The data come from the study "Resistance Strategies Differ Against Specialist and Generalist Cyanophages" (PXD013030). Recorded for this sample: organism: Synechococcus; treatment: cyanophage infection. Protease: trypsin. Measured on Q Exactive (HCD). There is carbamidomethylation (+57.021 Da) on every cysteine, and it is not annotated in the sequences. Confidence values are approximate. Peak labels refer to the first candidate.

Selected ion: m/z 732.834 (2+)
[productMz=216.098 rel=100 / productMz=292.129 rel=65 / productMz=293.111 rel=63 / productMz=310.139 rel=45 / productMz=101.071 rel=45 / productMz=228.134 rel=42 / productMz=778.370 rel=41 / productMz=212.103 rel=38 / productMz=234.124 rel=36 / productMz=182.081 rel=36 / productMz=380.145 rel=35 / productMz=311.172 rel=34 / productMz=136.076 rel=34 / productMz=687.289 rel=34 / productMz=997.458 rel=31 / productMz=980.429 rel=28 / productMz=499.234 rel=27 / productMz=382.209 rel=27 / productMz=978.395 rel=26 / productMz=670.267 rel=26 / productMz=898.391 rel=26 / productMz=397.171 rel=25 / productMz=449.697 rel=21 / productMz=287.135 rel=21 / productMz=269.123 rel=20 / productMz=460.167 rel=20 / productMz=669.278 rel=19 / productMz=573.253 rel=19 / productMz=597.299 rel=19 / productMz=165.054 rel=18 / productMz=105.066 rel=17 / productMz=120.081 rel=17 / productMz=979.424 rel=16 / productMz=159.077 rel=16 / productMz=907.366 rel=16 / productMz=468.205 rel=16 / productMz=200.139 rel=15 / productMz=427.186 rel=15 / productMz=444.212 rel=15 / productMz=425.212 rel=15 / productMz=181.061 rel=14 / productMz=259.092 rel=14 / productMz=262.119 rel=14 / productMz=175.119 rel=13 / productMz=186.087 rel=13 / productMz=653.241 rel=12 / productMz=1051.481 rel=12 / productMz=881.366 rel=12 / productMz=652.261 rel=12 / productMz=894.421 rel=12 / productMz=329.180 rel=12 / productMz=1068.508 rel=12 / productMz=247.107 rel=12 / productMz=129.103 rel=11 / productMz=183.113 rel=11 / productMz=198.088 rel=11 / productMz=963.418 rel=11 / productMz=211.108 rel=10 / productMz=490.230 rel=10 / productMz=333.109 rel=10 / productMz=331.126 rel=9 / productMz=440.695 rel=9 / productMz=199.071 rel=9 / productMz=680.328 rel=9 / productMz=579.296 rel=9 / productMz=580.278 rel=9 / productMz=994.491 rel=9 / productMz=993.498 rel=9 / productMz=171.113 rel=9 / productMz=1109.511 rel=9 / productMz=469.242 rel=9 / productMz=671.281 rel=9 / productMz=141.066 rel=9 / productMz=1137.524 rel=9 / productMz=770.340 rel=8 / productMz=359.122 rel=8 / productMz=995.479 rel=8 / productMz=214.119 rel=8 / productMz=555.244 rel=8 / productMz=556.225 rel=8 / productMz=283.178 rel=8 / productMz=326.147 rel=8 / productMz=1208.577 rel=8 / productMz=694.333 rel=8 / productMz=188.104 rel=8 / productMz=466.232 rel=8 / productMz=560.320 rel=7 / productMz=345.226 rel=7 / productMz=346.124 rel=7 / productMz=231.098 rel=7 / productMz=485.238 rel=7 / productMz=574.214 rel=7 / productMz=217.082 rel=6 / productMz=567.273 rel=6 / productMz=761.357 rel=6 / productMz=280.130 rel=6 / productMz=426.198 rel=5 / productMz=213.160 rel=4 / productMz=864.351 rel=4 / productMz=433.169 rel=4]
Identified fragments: y1 +Y = 182.081; y2 +Q = 310.139; y3 +S = 397.171; y4 +A = 468.205; y5 +V = 567.273; y7 +PN = 778.370; b2 +LN = 228.134; b3 +T = 329.180; b4 +D = 444.212; b5 +E = 573.253; b6 +N = 687.289; b8 +PN = 898.391; b9 +V = 997.458; b10 +A = 1068.508; y2-H2O = 292.129; y2-NH3 = 293.111; y3-NH3 = 380.145; y7-NH3 = 761.357; b2-NH3 = 211.108; b3-H2O = 311.172; b4-H2O = 426.198; b4-NH3 = 427.186; b5-H2O = 555.244; b5-NH3 = 556.225; b6-H2O = 669.278; b6-NH3 = 670.267; b8-NH3 = 881.366; b9-NH3 = 980.429; b10-NH3 = 1051.481; b11-H2O = 1137.524; a2 = 200.139; int(AS-H2O) = 141.066; int(AS) = 159.077; int(VA) = 171.113; int(NT-CO) = 188.104; int(NT-H2O) = 198.088; int(TD-H2O) = 199.071; int(NP) = 212.103; int(NV) = 214.119; int(NT) = 216.098; int(TD) = 217.082; int(ASQ-H2O) = 269.123; int(ASQ) = 287.135; int(NPN) = 326.147; int(NTD) = 331.126; int(TDE) = 346.124; int(DEN) = 359.122; int(PNVA) = 382.209; int(NPNV) = 425.212; int(NTDE) = 460.167; int(PNVAS) = 469.242; int(PNVASQ) = 597.299; Imm-Q = 101.071; Imm-Y = 136.076
Sequence: LNTDENPNVASQY - 0.99
Mods: none
Monoisotopic mass: 1463.6529 Da
Intensity explained: 69%
Backbone bonds with an ion: 10 of 12
Precursor neutral mass: 1463.653 Da
Specificity: one end was not made by the enzyme